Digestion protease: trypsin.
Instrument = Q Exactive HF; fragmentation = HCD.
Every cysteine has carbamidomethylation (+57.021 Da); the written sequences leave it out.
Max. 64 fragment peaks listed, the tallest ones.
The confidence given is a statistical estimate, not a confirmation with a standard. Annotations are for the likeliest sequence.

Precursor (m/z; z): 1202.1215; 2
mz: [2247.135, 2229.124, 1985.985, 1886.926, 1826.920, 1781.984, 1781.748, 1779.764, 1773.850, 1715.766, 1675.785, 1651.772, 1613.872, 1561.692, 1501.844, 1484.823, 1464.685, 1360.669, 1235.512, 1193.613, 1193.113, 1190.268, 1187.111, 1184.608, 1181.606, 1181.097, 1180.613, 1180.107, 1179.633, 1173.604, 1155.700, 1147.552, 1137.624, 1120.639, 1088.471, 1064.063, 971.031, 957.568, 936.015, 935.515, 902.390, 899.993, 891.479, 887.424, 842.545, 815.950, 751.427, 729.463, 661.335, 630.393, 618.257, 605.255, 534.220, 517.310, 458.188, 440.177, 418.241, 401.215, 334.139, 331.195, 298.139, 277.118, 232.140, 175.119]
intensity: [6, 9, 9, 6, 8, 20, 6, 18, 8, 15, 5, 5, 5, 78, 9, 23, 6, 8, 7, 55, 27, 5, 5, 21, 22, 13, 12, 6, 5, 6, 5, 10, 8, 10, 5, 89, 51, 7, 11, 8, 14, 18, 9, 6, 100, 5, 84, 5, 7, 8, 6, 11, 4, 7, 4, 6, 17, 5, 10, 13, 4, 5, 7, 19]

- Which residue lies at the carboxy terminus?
  Arginine, R.

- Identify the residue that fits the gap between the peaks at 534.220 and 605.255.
  The peaks are 71.035 apart, matching alanine (A) with residue mass 71.037.

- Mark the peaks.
  175.119: y1
232.140: y2
418.241: y4
517.310: y5
630.393: y6
729.463: y7
842.545: y8
957.568: y9
1120.639: y10
1501.844: y13
751.427: y13 2+
815.950: y14 2+
899.993: y16 2+
935.515: y17 2+
971.031: y18 2+
1064.063: y20 2+
277.118: b2
334.139: b3
534.220: b5
605.255: b6
902.390: b9
1561.692: b14
1773.850: b16
887.424: b16 2+
1886.926: b17
1985.985: b18
2229.124: b21
401.215: y4-NH3
1484.823: y13-NH3
1613.872: y14-NH3
891.479: y16-NH3 2+
1193.113: precursor-H2O 2+
1193.613: precursor-NH3 2+
298.139: internal PAE
936.015: y17 2+ 13C

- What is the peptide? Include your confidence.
  FEGEAAPAEPQRYDLVLVSVGR (0.99)

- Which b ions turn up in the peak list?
  b2, b3, b5, b6, b9, b14, b16, b17, b18 and b21.

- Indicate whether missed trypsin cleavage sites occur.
  1 (after R12).

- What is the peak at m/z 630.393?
  mz=630.393; ion=y6; description=the last 6 residues (LVSVGR), charge 1+

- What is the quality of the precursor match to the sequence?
  The expected m/z is 1202.1188, making the error +2.3 ppm.